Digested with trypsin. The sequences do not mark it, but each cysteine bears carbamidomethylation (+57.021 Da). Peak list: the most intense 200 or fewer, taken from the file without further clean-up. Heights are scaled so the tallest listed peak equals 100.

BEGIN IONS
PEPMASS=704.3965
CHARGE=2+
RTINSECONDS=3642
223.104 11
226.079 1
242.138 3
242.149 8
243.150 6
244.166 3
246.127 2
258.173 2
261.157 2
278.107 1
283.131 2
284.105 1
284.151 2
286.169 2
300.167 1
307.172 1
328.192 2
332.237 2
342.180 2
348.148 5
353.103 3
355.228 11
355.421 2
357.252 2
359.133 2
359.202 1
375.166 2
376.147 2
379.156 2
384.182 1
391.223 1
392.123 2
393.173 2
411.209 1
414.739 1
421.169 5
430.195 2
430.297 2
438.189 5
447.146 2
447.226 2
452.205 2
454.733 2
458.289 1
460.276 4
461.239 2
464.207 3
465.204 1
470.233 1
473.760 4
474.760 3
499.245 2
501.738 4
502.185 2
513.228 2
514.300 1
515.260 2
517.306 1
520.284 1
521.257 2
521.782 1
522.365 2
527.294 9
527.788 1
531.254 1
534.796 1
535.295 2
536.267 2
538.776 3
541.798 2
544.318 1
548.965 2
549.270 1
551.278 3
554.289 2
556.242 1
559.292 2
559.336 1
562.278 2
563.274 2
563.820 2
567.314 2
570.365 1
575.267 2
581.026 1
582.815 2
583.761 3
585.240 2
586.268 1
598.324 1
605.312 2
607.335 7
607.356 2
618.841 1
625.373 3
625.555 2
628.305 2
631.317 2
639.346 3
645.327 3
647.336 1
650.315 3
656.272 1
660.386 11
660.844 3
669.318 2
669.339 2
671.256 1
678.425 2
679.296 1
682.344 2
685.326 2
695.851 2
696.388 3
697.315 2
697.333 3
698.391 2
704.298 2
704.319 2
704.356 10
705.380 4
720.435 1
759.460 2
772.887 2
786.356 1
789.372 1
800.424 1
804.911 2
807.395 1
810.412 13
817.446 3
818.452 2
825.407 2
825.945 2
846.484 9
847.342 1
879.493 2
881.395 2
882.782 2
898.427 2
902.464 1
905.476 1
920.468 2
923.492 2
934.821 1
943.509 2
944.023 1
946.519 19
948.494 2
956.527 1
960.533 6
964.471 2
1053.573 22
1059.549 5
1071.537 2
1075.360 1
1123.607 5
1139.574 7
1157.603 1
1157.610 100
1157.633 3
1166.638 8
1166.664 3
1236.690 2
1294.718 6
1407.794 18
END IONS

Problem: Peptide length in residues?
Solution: Residues: 12.

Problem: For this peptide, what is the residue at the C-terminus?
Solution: Residue: lysine (K).

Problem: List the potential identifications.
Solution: IQIPDYAHLLPK
Est. probability: 0.95

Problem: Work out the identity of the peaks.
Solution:
b2: 242.15
y2: 244.17
b3: 355.23
y3: 357.25
y9²⁺: 527.29
b5: 567.31
b10²⁺: 582.82
y11-NH3²⁺: 639.35
y6: 678.43
b8-H2O: 920.47
y8: 956.53
y9: 1053.57
y10: 1166.66
y11: 1294.72
p: 1407.79

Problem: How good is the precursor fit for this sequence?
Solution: The expected m/z is 704.4034, making the error -9.8 ppm.

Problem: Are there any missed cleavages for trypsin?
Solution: It has none.

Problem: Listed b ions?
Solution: b2, b3, b5 and b10.

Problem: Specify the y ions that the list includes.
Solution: y2, y3, y6, y8, y9, y10 and y11.